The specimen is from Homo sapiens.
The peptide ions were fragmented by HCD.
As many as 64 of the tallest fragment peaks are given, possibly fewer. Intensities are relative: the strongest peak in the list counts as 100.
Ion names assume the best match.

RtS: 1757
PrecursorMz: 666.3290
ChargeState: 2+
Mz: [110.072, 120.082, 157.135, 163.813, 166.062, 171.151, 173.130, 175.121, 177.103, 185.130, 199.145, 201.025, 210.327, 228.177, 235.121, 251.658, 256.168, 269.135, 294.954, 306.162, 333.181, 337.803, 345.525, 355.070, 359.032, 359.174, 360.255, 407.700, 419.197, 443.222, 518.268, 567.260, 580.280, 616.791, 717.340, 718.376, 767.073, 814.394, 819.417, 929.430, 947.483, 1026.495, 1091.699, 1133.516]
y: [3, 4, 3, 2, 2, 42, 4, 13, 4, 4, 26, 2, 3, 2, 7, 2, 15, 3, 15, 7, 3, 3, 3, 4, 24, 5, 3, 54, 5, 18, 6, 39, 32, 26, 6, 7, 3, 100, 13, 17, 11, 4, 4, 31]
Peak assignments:
175.12 → y1
306.16 → y2
443.22 → y3
580.28 → y4
717.34 → y5
359.17 → y5 2+
814.39 → y6
407.70 → y6 2+
929.43 → y7
1133.52 → y9
567.26 → y9 2+
616.79 → y10 2+
199.15 → b2
256.17 → b3
518.27 → b5
1026.50 → b9
171.15 → a2
235.12 → internal-PH
419.20 → internal-VGFD
110.07 → H immonium
120.08 → F immonium
Top candidate: VVGFDPHHHMR
ID confidence: high, 99%
Modifications: none
Precursor mass error: +6.1 ppm
Backbone bonds with an ion: 10 of 10
Residues whose order the peaks leave open: none